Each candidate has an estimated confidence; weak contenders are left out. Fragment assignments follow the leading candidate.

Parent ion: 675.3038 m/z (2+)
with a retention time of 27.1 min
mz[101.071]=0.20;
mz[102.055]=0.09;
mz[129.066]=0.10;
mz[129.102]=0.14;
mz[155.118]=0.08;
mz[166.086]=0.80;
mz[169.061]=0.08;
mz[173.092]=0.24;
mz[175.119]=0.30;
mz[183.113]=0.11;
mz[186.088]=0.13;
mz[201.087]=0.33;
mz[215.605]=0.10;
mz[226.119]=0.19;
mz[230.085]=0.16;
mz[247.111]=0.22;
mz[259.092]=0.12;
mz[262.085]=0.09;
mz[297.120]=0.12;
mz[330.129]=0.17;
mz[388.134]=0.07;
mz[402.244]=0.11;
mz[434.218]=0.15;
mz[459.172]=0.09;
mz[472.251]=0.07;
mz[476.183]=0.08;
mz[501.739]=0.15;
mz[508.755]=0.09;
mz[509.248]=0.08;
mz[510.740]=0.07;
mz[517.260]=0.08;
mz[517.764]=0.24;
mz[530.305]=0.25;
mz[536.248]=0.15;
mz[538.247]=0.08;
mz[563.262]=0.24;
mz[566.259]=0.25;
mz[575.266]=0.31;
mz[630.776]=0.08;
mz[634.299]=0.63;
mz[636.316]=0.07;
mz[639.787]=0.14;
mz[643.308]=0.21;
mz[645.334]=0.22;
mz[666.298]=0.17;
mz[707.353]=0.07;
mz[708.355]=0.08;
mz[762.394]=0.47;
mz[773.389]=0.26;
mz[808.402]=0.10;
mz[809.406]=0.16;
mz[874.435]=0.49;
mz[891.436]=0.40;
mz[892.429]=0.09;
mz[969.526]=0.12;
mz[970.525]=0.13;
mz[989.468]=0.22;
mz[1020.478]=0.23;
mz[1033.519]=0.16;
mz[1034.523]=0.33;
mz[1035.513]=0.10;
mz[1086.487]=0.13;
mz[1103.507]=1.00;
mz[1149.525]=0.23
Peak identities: 634.299 = y5, 762.394 = y6, 891.436 = y7, 201.087 = b2, 575.266 = y9^2, 175.119 = y1, 566.259 = y9-H2O^2, 563.262 = y4, 173.092 = a2, 1149.525 = y9, 1020.478 = y8, 101.071 = immonium Q, 666.298 = parent-H2O^2, 330.129 = b3, 434.218 = y3, 501.739 = y8-H2O^2, 639.787 = y10^2, 102.055 = immonium E, 459.172 = b4, 630.776 = y10-H2O^2, 510.740 = y8^2, 388.134 = internal EEE
Candidate sequences: {"AEEEEKAEQMR": "99%"}
Molecular formula: C53H88N16O23S
Monoisotopic mass: 1348.5929 Da
Precursor error: +0.1 ppm
Intensity explained: 40%
Protein: Cell division protein FtsZ (ftsZ, D8DUA3)
Position in protein: 353-363
Species: Segatella baroniae
Neutral mass: 1348.593 Da
Probably mixed in: VM[Oxidation]NDTQDQNIR, 2+, precursor 675.31. Ions: 247.111 = b2, 402.244 = y3, 476.183 = b4, 530.305 = y4, 645.334 = y5, 773.389 = y6, 874.435 = y7, 989.468 = y8, 1103.507 = y9

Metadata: Biological source: Segatella baroniae B14. Recorded for this sample: strain: B14; material: cells; medium: M2-B. The enzyme used for digestion was trypsin. Instrument used: Q Exactive HF. Fragmentation used: HCD.